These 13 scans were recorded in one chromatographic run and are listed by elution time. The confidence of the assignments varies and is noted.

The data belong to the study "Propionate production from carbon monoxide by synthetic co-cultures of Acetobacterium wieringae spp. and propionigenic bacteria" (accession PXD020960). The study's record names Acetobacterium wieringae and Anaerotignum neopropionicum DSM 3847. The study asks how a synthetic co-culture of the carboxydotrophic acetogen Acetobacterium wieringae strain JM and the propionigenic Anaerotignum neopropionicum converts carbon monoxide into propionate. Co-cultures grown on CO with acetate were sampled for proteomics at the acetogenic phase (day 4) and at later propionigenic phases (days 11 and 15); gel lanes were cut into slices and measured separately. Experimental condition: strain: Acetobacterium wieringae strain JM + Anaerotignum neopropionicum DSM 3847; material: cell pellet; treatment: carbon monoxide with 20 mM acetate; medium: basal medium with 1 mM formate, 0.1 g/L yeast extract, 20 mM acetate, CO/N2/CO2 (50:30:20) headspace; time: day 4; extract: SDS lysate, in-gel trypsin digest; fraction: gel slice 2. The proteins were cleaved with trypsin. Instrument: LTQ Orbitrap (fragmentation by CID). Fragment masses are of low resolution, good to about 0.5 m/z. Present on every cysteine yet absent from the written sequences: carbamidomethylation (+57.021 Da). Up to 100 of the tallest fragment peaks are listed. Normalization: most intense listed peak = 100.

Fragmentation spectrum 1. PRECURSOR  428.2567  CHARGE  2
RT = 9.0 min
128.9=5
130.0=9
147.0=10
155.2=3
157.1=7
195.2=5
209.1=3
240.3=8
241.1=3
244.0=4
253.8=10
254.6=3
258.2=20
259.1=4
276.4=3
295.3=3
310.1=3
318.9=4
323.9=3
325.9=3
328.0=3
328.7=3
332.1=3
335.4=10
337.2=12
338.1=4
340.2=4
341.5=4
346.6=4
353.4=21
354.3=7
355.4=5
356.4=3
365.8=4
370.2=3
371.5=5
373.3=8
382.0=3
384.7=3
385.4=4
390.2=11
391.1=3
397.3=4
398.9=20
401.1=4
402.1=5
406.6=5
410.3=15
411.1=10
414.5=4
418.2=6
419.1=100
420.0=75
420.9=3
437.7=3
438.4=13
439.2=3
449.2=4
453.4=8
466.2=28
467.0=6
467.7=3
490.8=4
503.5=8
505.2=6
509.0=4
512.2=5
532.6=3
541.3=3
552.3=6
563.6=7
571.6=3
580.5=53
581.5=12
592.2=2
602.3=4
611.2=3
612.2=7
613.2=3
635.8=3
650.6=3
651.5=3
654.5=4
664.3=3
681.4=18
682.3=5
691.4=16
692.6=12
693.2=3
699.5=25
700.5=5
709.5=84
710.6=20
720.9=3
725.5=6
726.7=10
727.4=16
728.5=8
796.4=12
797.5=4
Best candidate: RPVLNEK
Certainty: 99%
Calculated mass: 854.4974 Da
Error: +1.7 ppm
Measured neutral mass: 854.499 Da
Marked peaks: 147.0 -> y1, 390.2 -> y3, 503.5 -> y4, 602.3 -> y5, 699.5 -> y6, 353.4 -> b3, 466.2 -> b4, 580.5 -> b5, 709.5 -> b6, 258.2 -> y2-H2O, 335.4 -> b3-H2O, 691.4 -> b6-H2O, 681.4 -> y6-H2O or a6, 419.1 -> prec-H2O 2+, 354.3 -> b3 13C, 391.1 -> y3 13C, 581.5 -> b5 13C, 700.5 -> y6 13C, 710.6 -> b6 13C

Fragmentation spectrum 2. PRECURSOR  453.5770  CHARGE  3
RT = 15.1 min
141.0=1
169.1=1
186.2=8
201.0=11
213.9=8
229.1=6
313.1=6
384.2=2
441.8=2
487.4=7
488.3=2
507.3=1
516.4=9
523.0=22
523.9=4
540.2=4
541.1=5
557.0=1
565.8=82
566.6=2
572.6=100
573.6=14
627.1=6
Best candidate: DIVEKGQEIEAK
Certainty: 60%
Alternative assignments: another sequence or form (confidence 40%)
Measured neutral mass: 1357.709 Da
Marked peaks: 516.4 -> y9 2+, 565.8 -> y10 2+, 229.1 -> b2, 201.0 -> a2 or y2-NH3

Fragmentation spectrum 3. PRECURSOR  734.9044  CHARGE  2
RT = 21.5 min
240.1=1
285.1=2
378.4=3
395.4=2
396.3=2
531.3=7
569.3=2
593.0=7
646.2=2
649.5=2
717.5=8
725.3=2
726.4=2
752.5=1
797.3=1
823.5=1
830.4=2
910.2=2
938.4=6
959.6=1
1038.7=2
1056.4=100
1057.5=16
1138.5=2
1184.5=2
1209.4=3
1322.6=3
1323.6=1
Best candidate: GNLKPEIADAEALK
Certainty: 99%
Calculated mass: 1467.7933 Da
Error: +0.6 ppm
Measured neutral mass: 1467.794 Da
Marked peaks: 531.3 -> y5, 646.2 -> y6, 717.5 -> y7, 830.4 -> y8, 1056.4 -> y10, 593.0 -> y11 2+, 285.1 -> b3, 752.5 -> b7, 938.4 -> b9, 1138.5 -> b11, 1209.4 -> b12, 1322.6 -> b13, 1057.5 -> y10 13C, 1323.6 -> b13 13C

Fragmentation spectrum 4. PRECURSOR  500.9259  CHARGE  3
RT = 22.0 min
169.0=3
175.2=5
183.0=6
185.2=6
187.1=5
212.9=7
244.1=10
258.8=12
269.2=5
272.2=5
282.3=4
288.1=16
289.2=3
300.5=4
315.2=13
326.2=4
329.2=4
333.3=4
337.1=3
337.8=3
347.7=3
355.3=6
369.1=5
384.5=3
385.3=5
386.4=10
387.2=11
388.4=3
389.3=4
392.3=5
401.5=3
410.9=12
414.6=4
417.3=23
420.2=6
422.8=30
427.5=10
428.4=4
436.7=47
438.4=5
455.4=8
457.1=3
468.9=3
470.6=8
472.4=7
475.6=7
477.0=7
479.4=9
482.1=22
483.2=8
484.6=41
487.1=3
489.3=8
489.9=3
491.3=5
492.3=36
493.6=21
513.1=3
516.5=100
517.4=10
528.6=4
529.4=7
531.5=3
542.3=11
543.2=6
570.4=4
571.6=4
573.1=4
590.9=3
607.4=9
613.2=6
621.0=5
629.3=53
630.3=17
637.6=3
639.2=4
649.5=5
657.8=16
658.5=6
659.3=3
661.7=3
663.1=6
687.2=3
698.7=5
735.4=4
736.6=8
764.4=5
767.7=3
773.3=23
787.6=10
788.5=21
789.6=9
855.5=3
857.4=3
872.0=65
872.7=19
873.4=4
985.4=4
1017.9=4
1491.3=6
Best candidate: DANDDKNVIVEIR
Certainty: 99%
Calculated mass: 1499.7580 Da
Error: -1.4 ppm
Measured neutral mass: 1499.756 Da
Marked peaks: 175.2 -> y1, 288.1 -> y2, 417.3 -> y3, 516.5 -> y4, 258.8 -> y4 2+, 629.3 -> y5, 315.2 -> y5 2+, 657.8 -> y11 2+, 187.1 -> b2, 773.3 -> b7, 387.2 -> b7 2+, 436.7 -> b8 2+, 985.4 -> b9, 607.4 -> b11 2+, 169.0 -> b2-H2O, 427.5 -> b8-H2O 2+, 484.6 -> b9-H2O 2+ or b9-NH3 2+, 517.4 -> y4 13C, 630.3 -> y5 13C

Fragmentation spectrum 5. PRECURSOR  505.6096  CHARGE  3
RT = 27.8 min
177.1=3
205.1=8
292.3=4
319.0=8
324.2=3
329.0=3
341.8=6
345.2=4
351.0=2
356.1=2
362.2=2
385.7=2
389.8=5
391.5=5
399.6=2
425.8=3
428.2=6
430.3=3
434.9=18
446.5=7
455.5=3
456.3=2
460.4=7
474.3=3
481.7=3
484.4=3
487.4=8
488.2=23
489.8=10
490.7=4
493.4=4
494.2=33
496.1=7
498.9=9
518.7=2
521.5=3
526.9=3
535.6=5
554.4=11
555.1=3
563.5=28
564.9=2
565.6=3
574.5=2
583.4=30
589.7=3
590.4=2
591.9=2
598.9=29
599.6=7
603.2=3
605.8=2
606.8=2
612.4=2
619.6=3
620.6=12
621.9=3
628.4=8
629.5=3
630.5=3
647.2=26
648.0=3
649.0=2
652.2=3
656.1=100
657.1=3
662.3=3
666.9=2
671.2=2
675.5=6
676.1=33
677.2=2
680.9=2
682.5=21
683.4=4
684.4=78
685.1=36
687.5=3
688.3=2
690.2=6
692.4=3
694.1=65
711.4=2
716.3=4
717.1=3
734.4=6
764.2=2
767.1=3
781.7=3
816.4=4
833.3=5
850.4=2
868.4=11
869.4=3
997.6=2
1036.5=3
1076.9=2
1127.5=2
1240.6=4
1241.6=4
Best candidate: FGNAESVVHWLKK
Certainty: 99%
Calculated mass: 1513.8041 Da
Error: +1.9 ppm
Measured neutral mass: 1513.807 Da
Marked peaks: 574.5 -> y4, 711.4 -> y5, 498.9 -> y8 2+, 563.5 -> y9 2+, 598.9 -> y10 2+, 656.1 -> y11 2+, 684.4 -> y12 2+, 205.1 -> b2, 319.0 -> b3, 1127.5 -> b10, 1240.6 -> b11, 620.6 -> b11 2+, 685.1 -> b12 2+, 489.8 -> y8-H2O 2+, 554.4 -> y9-H2O 2+, 177.1 -> a2, 647.2 -> y11-H2O 2+ or y11-NH3 2+, 1241.6 -> b11 13C

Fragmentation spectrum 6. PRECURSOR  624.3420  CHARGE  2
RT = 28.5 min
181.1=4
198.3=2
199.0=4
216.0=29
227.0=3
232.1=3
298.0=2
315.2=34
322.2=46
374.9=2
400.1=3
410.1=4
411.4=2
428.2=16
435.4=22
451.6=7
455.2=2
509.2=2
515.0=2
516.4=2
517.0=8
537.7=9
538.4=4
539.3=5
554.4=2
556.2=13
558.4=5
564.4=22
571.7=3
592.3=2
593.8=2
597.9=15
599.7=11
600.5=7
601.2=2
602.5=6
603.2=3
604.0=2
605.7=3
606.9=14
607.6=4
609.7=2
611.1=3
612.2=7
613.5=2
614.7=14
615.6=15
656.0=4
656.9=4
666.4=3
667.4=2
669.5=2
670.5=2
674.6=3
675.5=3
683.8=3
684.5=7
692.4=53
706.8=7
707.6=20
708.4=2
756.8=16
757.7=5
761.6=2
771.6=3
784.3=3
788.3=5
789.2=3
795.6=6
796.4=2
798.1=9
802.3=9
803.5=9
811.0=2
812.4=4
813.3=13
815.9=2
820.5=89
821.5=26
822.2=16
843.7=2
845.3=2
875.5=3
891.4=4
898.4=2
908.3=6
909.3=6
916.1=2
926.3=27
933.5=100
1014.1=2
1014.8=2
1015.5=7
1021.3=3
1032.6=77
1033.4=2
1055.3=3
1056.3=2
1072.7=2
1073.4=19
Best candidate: SQVLQQELFR
Certainty: 99%
Calculated mass: 1246.6670 Da
Error: +2.0 ppm
Measured neutral mass: 1246.669 Da
Marked peaks: 322.2 -> y2, 435.4 -> y3, 564.4 -> y4, 692.4 -> y5, 820.5 -> y6, 933.5 -> y7, 1032.6 -> y8, 517.0 -> y8 2+, 216.0 -> b2, 315.2 -> b3, 428.2 -> b4, 556.2 -> b5, 684.5 -> b6, 813.3 -> b7, 926.3 -> b8, 1073.4 -> b9, 802.3 -> y6-H2O, 1015.5 -> y8-NH3, 199.0 -> b2-NH3, 538.4 -> b5-H2O, 539.3 -> b5-NH3, 666.4 -> b6-H2O, 615.6 -> prec-H2O 2+, 821.5 -> y6 13C

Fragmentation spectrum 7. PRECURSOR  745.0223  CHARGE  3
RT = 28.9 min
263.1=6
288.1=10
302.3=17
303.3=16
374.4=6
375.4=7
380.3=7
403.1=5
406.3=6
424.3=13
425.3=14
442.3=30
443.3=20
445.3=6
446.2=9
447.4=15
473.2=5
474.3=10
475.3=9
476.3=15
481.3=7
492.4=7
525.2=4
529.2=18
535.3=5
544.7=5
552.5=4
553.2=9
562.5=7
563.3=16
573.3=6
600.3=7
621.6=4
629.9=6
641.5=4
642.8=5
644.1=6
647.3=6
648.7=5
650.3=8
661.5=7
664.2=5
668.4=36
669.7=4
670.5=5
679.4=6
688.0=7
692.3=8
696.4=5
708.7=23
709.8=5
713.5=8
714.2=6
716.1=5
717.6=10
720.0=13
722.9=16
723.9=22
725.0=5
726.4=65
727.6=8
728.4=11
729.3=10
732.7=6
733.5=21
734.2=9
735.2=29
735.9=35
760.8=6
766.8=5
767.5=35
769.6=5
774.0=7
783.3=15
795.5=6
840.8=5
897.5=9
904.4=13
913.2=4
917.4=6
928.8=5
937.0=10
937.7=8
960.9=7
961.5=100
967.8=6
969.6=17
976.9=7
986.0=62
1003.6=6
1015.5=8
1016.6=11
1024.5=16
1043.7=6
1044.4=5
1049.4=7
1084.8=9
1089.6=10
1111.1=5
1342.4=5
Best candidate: YVDGKPEFLCSGIVDTTGM[Oxidation]K
Certainty: 99%
Calculated mass: 2232.0443 Da
Error: +0.4 ppm
Measured neutral mass: 2232.045 Da
Marked peaks: 553.2 -> y5, 668.4 -> y6, 767.5 -> y7, 937.7 -> y9, 1024.5 -> y10, 722.9 -> y13 2+, 928.8 -> y17 2+, 986.0 -> y18 2+, 263.1 -> b2, 563.3 -> b5, 734.2 -> b13 2+, 783.3 -> b14 2+, 650.3 -> y6-H2O, 961.5 -> b18-H2O 2+

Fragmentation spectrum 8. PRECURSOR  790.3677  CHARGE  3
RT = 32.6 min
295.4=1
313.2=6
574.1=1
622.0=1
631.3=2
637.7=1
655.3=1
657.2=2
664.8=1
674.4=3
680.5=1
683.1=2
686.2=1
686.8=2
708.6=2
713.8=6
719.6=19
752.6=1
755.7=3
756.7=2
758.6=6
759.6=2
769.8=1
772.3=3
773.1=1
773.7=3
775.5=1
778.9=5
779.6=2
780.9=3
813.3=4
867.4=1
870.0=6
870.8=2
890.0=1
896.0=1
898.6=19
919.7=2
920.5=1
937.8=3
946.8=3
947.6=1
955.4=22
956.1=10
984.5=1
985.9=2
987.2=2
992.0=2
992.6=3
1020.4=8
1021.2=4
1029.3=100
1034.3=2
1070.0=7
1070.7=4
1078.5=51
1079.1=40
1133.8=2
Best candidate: NVVFNGNNYSDEWVEEAARR
Certainty: 90%
Calculated mass: 2368.0832 Da
Error: -0.8 ppm
Measured neutral mass: 2368.081 Da
Marked peaks: 674.4 -> y11 2+, 870.0 -> y14 2+, 898.6 -> y15 2+, 955.4 -> y16 2+, 1029.3 -> y17 2+, 1078.5 -> y18 2+, 719.6 -> y18 3+, 631.3 -> b6

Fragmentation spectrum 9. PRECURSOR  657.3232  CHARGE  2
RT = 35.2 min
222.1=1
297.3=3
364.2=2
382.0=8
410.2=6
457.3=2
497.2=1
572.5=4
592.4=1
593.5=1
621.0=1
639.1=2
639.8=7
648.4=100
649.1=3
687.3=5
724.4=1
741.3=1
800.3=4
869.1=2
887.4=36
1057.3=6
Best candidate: QQGISLDDYFK
Certainty: 99%
Calculated mass: 1312.6299 Da
Error: +1.5 ppm
Measured neutral mass: 1312.632 Da
Marked peaks: 457.3 -> y3, 572.5 -> y4, 687.3 -> y5, 800.3 -> y6, 887.4 -> y7, 1057.3 -> y9, 297.3 -> b3-NH3, 410.2 -> b4-NH3, 497.2 -> b5-NH3, 724.4 -> b7-H2O, 648.4 -> prec-H2O 2+

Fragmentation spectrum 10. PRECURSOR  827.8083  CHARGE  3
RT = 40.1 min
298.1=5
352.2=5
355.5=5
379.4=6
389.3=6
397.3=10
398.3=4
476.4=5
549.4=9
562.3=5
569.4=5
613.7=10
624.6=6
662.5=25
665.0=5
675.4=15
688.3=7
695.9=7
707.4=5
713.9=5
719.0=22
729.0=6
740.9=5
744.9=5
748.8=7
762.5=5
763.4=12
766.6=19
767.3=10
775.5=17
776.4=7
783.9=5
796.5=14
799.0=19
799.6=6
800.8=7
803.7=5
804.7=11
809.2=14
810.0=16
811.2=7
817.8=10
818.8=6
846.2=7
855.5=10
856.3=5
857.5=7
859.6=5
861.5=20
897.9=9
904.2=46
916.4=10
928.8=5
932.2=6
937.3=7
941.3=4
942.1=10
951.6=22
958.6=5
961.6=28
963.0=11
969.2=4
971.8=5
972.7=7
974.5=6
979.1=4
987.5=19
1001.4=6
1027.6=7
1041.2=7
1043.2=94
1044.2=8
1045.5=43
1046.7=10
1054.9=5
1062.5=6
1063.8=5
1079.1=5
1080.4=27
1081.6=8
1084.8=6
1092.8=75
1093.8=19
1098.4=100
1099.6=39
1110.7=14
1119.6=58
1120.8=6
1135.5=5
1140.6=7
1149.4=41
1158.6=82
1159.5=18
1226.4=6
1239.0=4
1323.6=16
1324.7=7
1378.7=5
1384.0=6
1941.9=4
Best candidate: SPIVYDKIELPKPIISMAIEPK
Certainty: 99%
Calculated mass: 2480.3964 Da
Error: +2.7 ppm
Measured neutral mass: 2480.403 Da
Marked peaks: 688.3 -> y6, 775.5 -> y7, 1001.4 -> y9, 1098.4 -> y10, 613.7 -> y11 2+, 1323.6 -> y12, 662.5 -> y12 2+, 719.0 -> y13 2+, 904.2 -> y16 2+, 961.6 -> y17 2+, 1043.2 -> y18 2+, 1092.8 -> y19 2+, 1149.4 -> y20 2+, 766.6 -> y20 3+, 799.0 -> y21 3+, 298.1 -> b3, 397.3 -> b4, 675.4 -> b6, 916.4 -> b8, 1045.5 -> b9, 1158.6 -> b10, 897.9 -> b16 2+, 963.0 -> b17 2+, 1119.6 -> b20 2+, 1027.6 -> b9-H2O, 1110.7 -> b20-H2O 2+, 776.4 -> y7 13C, 1046.7 -> b9 13C, 1159.5 -> b10 13C, 1324.7 -> y12 13C

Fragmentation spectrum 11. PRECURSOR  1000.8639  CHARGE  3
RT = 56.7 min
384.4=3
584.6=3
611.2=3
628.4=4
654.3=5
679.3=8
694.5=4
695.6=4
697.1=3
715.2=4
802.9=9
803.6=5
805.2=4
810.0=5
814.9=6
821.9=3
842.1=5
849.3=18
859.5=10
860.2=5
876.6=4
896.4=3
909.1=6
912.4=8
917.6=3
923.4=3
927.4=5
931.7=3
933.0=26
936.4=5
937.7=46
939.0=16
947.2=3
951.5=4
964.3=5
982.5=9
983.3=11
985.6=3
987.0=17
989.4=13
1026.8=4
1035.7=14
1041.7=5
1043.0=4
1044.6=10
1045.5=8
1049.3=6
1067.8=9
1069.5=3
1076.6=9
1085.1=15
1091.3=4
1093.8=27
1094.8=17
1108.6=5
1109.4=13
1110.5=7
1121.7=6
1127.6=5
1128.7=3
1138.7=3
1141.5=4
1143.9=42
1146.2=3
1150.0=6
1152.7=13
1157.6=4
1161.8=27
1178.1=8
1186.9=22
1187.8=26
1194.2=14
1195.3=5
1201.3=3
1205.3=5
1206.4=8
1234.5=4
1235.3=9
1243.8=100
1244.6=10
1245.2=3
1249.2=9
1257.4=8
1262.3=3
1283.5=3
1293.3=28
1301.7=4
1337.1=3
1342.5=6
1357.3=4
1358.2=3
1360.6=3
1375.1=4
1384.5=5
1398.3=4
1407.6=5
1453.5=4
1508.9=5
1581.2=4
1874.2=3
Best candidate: GETQVLSVVTLGVLGDVQKLDGLSNEDSK
Certainty: 99%
Calculated mass: 2999.5663 Da
Error: +1.2 ppm
Measured neutral mass: 2999.570 Da
Marked peaks: 679.3 -> y6, 849.3 -> y8, 964.3 -> y9, 802.9 -> y15 2+, 859.5 -> y16 2+, 909.1 -> y17 2+, 937.7 -> y18 2+, 1044.6 -> y20 2+, 1143.9 -> y22 2+, 1186.9 -> y23 2+, 1243.8 -> y24 2+, 1293.3 -> y25 2+, 1357.3 -> y26 2+, 628.4 -> b6, 1127.6 -> b11, 1076.6 -> b21 2+, 1161.8 -> b23 2+, 1205.3 -> b24 2+, 1262.3 -> b25 2+, 1035.7 -> y20-H2O 2+, 1085.1 -> y21-H2O 2+, 1178.1 -> y23-H2O 2+, 896.4 -> b9-NH3, 1067.8 -> b21-H2O 2+, 1152.7 -> b23-H2O 2+, 1128.7 -> b11 13C

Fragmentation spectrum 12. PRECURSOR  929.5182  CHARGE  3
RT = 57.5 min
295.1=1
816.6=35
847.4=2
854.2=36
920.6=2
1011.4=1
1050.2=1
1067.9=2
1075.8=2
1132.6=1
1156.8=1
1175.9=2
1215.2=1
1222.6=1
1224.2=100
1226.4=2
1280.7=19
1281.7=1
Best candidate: IIIPSEIQSLAGLATSLSEIMKDQTK
Certainty: 90%
Calculated mass: 2785.5147 Da
Error: +6.5 ppm
Measured neutral mass: 2785.533 Da
Marked peaks: 1175.9 -> y22 2+, 1224.2 -> y23 2+, 816.6 -> y23 3+, 1280.7 -> y24 2+, 854.2 -> y24 3+ or b17 2+

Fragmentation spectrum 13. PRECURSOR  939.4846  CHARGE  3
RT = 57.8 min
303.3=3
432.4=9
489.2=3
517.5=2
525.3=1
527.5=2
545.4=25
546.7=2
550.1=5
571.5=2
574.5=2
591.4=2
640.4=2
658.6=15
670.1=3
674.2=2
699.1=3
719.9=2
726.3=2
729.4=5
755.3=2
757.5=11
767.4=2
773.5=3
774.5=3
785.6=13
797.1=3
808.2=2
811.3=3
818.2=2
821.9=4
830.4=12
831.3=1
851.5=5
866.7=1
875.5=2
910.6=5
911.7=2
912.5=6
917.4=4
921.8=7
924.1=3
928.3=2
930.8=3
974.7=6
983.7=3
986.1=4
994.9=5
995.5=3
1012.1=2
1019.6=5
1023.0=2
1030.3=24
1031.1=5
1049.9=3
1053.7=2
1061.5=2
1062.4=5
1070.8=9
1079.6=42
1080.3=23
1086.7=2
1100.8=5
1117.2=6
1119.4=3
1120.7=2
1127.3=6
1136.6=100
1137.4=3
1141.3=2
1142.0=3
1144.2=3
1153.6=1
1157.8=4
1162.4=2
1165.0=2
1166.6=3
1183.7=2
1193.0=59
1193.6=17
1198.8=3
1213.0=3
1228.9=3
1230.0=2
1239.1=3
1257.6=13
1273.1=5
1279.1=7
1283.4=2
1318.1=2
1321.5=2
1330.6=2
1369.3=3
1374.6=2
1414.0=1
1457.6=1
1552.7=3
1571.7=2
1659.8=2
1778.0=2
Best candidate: VM[Oxidation]IEGQDQNELTTIASELAVLIEQR
Certainty: 99%
Calculated mass: 2815.4273 Da
Error: +1.6 ppm
Measured neutral mass: 2815.432 Da
Marked peaks: 303.3 -> y2, 432.4 -> y3, 545.4 -> y4, 658.6 -> y5, 757.5 -> y6, 1070.8 -> y9, 1157.8 -> y10, 1228.9 -> y11, 489.2 -> b4, 917.4 -> b8, 1659.8 -> b15, 830.4 -> b15 2+, 1030.3 -> b19 2+, 1079.6 -> b20 2+, 1193.0 -> b22 2+, 1257.6 -> b23 2+, 1136.6 -> b21 2+ or y20 2+, 1230.0 -> y11 13C